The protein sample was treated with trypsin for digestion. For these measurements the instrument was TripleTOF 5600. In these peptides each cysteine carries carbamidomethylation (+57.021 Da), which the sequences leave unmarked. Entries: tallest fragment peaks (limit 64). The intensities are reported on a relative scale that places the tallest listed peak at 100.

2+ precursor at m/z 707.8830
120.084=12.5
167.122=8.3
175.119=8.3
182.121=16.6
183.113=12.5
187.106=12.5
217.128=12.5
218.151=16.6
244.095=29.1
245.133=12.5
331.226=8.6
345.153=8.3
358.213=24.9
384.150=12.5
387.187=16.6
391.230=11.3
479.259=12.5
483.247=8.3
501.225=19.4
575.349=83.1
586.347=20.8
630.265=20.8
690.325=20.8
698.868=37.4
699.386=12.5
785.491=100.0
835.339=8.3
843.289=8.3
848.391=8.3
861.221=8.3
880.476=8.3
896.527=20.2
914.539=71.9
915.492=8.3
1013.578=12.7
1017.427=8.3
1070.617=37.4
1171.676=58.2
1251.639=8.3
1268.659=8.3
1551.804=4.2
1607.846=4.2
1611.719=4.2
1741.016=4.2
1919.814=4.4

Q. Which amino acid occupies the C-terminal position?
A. Lysine, K.

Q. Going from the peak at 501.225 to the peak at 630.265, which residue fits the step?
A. Subtraction gives 129.040, which matches the residue mass of glutamate (E) (129.043).

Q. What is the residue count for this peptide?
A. It contains 13 residues.

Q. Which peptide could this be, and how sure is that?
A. DQTGVEPLPFLAK (0.99)

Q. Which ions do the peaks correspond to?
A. 785.491 = y7, 575.349 = y5, 914.539 = y8, 1171.676 = y11, 1070.617 = y10, 698.868 = parent-H2O 2+, 244.095 = b2, 358.213 = LPF internal, 586.347 = y11 2+, 630.265 = b6, 896.527 = y8-H2O, 501.225 = b5, 218.151 = y2, 387.187 = TGVE internal, 384.150 = b4-H2O, 1251.639 = b12-NH3, 1268.659 = b12

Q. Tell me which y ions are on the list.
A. y2, y5, y7, y8, y10 and y11.

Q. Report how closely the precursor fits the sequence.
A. +0.8 ppm, based on a calculated m/z of 707.8825.

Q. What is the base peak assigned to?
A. m/z 785.491, ion y7, the last 7 residues (PLPFLAK), charge 1+.

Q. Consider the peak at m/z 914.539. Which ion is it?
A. For m/z 914.539, the assignment is y8: the last 8 residues (EPLPFLAK), charge 1+.